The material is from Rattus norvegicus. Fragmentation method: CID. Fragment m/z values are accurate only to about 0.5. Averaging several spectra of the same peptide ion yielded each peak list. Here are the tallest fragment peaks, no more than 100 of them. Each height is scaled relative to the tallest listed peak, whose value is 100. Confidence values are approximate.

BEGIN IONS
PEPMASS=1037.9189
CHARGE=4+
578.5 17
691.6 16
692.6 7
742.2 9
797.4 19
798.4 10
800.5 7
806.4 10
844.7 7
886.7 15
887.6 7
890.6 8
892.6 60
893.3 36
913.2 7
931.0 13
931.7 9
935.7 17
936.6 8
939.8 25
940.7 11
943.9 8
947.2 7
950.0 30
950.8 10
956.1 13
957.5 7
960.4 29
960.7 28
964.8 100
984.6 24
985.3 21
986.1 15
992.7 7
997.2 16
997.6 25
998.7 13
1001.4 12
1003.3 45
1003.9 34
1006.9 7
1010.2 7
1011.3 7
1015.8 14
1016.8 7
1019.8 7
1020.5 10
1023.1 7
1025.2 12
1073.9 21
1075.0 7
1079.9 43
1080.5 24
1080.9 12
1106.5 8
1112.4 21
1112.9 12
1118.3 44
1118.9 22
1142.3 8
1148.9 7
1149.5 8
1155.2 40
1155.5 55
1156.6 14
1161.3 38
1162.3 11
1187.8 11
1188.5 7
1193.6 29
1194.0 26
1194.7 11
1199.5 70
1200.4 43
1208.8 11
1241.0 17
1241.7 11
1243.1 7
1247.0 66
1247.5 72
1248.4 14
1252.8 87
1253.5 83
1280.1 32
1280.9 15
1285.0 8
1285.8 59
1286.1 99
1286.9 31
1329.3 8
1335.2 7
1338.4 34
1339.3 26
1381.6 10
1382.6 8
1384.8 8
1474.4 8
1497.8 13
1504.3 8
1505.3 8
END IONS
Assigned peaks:
y31^3 1252.8
y30^3 or y19-H2O^2 1199.5
y22^3 892.6
y32^3 1285.8
y9 1155.5
y25^3 1003.3
y17^2 1079.9
y22^2 1338.4
y6 797.4
y9^2 578.5
y11^2 691.6
y9 13C 1156.6
b25^2 1497.8
y23^3 931.0
y19^2 1208.8
y11 1381.6
b9 1142.3
b23^2 1384.8
y25^2 1504.3
y11 13C 1382.6
b12 1474.4
y14^2 890.6
y7 957.5
b7 913.2
Proposed peptide: FFVC[+57.0215]DEDNDC[+57.0215]GDGSDEQEHLC[+57.0215]HTPEPTC[+57.0215]PLHQFR
Chance of being right: 99%
Calculated mass: 4147.6466 Da | Bonds covered: 13 of 33 | Protein: Low-density lipoprotein receptor-related protein 2 (Lrp2, P98158) | Species: Rattus norvegicus